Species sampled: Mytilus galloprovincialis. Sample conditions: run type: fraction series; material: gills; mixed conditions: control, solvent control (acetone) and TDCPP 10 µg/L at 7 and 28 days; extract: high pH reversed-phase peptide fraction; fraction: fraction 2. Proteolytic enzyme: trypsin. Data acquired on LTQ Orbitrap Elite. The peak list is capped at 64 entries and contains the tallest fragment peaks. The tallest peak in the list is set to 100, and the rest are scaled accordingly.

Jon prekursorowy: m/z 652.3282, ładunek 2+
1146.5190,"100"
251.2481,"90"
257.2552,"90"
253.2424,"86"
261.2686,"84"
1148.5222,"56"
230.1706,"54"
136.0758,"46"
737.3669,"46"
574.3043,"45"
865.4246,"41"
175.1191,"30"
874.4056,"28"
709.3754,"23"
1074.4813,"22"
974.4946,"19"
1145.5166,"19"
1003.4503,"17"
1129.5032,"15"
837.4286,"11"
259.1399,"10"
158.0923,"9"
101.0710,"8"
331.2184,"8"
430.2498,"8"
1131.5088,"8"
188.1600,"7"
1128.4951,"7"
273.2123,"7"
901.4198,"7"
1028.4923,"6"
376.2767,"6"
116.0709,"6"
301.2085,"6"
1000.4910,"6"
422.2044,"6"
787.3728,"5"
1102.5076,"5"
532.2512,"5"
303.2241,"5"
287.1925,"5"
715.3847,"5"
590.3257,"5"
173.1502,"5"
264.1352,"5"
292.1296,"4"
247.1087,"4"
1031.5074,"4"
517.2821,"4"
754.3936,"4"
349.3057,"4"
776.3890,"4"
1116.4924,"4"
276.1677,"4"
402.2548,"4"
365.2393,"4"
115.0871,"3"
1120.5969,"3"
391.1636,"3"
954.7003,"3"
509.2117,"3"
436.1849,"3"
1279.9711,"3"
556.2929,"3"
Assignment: [TMT6plex]-AESGYQYTR - high
Modified residues: a TMT 6/10/11-plex tag on the N-terminus
Chemical formula: C54[13C]4H87N14[15N]O19
Mass error: +0.9 ppm
Share of listed intensity explained: 37%
Backbone bonds with an ion: 8 of 8
Source protein: Uncharacterized protein (MGAL_10B071617, A0A8B6BS24)
Protein positions: 147-155
Species: Mytilus galloprovincialis
Measured neutral mass: 1302.642 Da
Annotated peaks:
y1 175.1191
y2 276.1677
y6 787.3728
y7 874.4056
y8 1003.4503
b1 301.2085
b2 430.2498
b3 517.2821
b4 574.3043
b5 737.3669
b6 865.4246
b7 1028.4923
y1-NH3 158.0923
y2-NH3 259.1399
y3-NH3 422.2044
b4-H2O 556.2929
a1 273.2123
a2 402.2548
a5 709.3754
a6 837.4286
a7 1000.4910
int(SGYQ) 436.1849
immonium Q 101.0710
immonium Y 136.0758
tag ion 230.1706